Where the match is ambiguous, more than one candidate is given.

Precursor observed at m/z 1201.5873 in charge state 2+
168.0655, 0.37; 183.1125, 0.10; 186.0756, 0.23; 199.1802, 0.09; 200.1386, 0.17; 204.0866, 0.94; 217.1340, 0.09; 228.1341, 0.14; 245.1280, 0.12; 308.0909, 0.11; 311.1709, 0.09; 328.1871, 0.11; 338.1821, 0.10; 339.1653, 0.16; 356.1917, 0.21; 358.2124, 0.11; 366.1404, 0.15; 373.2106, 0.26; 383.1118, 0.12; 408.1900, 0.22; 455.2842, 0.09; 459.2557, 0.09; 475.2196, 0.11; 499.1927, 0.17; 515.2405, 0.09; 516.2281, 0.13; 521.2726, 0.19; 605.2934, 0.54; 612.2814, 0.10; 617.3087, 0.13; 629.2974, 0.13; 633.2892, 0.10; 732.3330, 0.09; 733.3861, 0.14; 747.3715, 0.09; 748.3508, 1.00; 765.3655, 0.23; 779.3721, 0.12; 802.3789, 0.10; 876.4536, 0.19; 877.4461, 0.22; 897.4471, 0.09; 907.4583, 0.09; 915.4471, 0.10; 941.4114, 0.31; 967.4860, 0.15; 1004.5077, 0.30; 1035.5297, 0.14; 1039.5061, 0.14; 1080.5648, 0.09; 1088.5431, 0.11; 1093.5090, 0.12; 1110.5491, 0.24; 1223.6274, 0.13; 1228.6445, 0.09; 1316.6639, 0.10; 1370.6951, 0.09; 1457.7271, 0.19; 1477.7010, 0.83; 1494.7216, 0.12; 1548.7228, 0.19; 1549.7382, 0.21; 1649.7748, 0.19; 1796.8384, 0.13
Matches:
1. LDYTLFTAPSTVVNDGQNQYR (0.90)
PTMs: none
Matched intensity: 29%
Neutral mass: 2401.160 Da
Order not shown by the fragments: L1-L5, P9-V12, V13-D15, G16-Q19, Y20-R21
Interpreted peaks:
168.0655, 0.37 "none"; 183.1125, 0.10 "none"; 186.0756, 0.23 "none"; 199.1802, 0.09 "none"; 200.1386, 0.17 "none"; 204.0866, 0.94 "none"; 217.1340, 0.09 "none"; 228.1341, 0.14 "none"; 245.1280, 0.12 "none"; 308.0909, 0.11 "none"; 311.1709, 0.09 "none"; 328.1871, 0.11 "none"; 338.1821, 0.10 "y_2+"; 339.1653, 0.16 "none"; 356.1917, 0.21 "none"; 358.2124, 0.11 "none"; 366.1404, 0.15 "none"; 373.2106, 0.26 "none"; 383.1118, 0.12 "none"; 408.1900, 0.22 "none"; 455.2842, 0.09 "none"; 459.2557, 0.09 "none"; 475.2196, 0.11 "b_4-H2O+"; 499.1927, 0.17 "none"; 515.2405, 0.09 "none"; 516.2281, 0.13 "none"; 521.2726, 0.19 "none"; 605.2934, 0.54 "none"; 612.2814, 0.10 "none"; 617.3087, 0.13 "none"; 629.2974, 0.13 "none"; 633.2892, 0.10 "none"; 732.3330, 0.09 "none"; 733.3861, 0.14 "none"; 747.3715, 0.09 "none"; 748.3508, 1.00 "y_6-NH3+"; 765.3655, 0.23 "y_6+"; 779.3721, 0.12 "none"; 802.3789, 0.10 "none"; 876.4536, 0.19 "none"; 877.4461, 0.22 "none"; 897.4471, 0.09 "none"; 907.4583, 0.09 "b_8-H2O+"; 915.4471, 0.10 "none"; 941.4114, 0.31 "none"; 967.4860, 0.15 "none"; 1004.5077, 0.30 "b_9-H2O+"; 1035.5297, 0.14 "none"; 1039.5061, 0.14 "none"; 1080.5648, 0.09 "none"; 1088.5431, 0.11 "none"; 1093.5090, 0.12 "y_9+"; 1110.5491, 0.24 "none"; 1223.6274, 0.13 "none"; 1228.6445, 0.09 "none"; 1316.6639, 0.10 "none"; 1370.6951, 0.09 "none"; 1457.7271, 0.19 "none"; 1477.7010, 0.83 "y_13+"; 1494.7216, 0.12 "none"; 1548.7228, 0.19 "y_14+"; 1549.7382, 0.21 "y_14+ isotope"; 1649.7748, 0.19 "y_15+"; 1796.8384, 0.13 "y_16+"

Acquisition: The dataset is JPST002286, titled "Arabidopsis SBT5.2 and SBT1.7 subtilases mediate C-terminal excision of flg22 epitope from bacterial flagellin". Sample conditions: organism: Arabidopsis thaliana; strain: Columbia; material: leaf apoplastic fluid; genotype: wild type; extract: Lys-C/trypsin digest. The digestion used trypsin. Instrument = Q Exactive; fragmentation = HCD.